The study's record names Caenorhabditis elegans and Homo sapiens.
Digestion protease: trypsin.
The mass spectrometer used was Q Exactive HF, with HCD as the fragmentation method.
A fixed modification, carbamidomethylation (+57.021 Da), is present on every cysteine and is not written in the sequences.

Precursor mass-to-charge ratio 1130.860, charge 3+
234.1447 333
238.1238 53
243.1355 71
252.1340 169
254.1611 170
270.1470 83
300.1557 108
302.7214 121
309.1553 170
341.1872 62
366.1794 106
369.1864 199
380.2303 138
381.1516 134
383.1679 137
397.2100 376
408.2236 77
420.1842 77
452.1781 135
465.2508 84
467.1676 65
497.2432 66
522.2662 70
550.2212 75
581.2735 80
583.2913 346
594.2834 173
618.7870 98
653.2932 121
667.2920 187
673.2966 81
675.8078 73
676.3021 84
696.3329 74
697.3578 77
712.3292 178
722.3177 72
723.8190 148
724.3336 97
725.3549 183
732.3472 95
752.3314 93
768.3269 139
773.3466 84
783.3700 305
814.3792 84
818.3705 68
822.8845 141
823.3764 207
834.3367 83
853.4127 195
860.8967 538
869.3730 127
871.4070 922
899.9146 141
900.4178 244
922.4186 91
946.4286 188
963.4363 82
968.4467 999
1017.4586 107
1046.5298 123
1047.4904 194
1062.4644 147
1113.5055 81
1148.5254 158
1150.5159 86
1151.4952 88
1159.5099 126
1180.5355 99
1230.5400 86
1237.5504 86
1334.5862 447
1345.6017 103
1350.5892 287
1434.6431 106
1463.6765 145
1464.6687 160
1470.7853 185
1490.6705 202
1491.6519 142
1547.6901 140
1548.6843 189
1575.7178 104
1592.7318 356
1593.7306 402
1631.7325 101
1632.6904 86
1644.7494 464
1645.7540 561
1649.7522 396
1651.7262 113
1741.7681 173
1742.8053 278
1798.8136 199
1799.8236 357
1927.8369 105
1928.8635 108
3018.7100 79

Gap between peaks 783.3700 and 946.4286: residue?
The residue matching the gap of 163.0586 is tyrosine (Y), residue mass 163.0633.

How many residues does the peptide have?
It has 34 residues.

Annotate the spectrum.
y2 +SK: 234.1447
y3 +Y: 397.2100
y4 +W: 583.2913
y5 +E: 712.3292
y6 +A: 783.3700
y7 +Y: 946.4286
y8 +T: 1047.4904
y9 +T: 1148.5254
y11 +GE: 1334.5862
y13 +GV: 1490.6705
y14 +G: 1547.6901
y15 +P: 1644.7494
y15^2: 822.8845
y16^2 +P: 871.4070
y17 +G: 1798.8136
y17^2: 899.9146
y18 +E: 1927.8369
b8: 725.3549
b10 +GA: 853.4127
b11 +D: 968.4467
b14^2 +PNG: 618.7870
b15 +N: 1350.5892
b15^2: 675.8078
b16 +I: 1463.6765
b16^2: 732.3472
b17 +E: 1592.7318
b18 +G: 1649.7522
b20^2 +PP: 922.4186
y15-NH3^2: 814.3792
y29-NH3^2: 1464.6687
b3-H2O: 270.1470
b4-H2O: 341.1872
b13-H2O^2: 581.2735
b15-NH3^2: 667.2920
b17-NH3: 1575.7178
b18-H2O: 1631.7325
b25-NH3^2: 1113.5055
a8: 697.3578
int. IE: 243.1355
int. GPP: 252.1340
int. IEG: 300.1557
int. GPPG: 309.1553
int. HGAD: 381.1516
int. PNGN: 383.1679
int. PPGGV: 408.2236
y17^2 iso1: 900.4178
y14 iso1: 1548.6843
b17 iso1: 1593.7306
y15 iso1: 1645.7540
y17 iso1: 1799.8236

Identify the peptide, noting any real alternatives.
VTSASAAHGADPNGNIEGPPGGVGETTYAEWYSK
Confidence: 0.99